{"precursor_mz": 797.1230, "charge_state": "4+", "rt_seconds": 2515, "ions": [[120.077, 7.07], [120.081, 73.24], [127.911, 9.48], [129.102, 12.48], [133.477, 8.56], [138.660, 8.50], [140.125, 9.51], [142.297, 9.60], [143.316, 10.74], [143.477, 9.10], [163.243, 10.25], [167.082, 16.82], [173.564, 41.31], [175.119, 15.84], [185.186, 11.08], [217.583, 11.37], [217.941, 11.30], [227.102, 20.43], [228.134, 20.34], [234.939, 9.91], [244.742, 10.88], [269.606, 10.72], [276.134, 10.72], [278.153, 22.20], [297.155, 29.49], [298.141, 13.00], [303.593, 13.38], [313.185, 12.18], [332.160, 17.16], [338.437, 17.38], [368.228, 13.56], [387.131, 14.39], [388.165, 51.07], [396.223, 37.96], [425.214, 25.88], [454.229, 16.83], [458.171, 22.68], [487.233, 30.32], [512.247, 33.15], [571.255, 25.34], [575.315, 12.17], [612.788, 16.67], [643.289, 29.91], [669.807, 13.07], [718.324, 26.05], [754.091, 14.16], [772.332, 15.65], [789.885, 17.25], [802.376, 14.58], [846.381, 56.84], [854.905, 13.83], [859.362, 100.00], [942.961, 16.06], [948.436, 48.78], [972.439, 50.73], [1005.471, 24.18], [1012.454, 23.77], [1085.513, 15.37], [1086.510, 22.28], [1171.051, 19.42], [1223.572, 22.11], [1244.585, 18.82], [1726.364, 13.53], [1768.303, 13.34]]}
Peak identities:
* 278.153 = y2
* 1086.510 = y9
* 1223.572 = y10
* 789.885 = y14^2+
* 948.436 = y17^2+
* 387.131 = b3
* 458.171 = b4
* 571.255 = b5
* 718.324 = b6
* 846.381 = b7
* 129.102 = y1-18
* 1012.454 = b9-18
* 298.141 = PEA internal
* 332.160 = PSF internal
* 120.081 = imm F
Rank 1: C[Carbamidomethyl]PEALFQPSFLGMEANGIHETTYNSIMK
Confidence: probable, 90%
Molecular formula: C140H213N35O44S3
Theoretical neutral mass: 3184.4668 Da
Explained intensity: 30%
Neutral mass: 3184.463 Da
Residues whose order the peaks leave open: C1-E3, P8-L11, G12-E14, A15-I18, E20-I26, M27-K28

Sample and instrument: Proteins were digested with trypsin. The instrument was Orbitrap Fusion.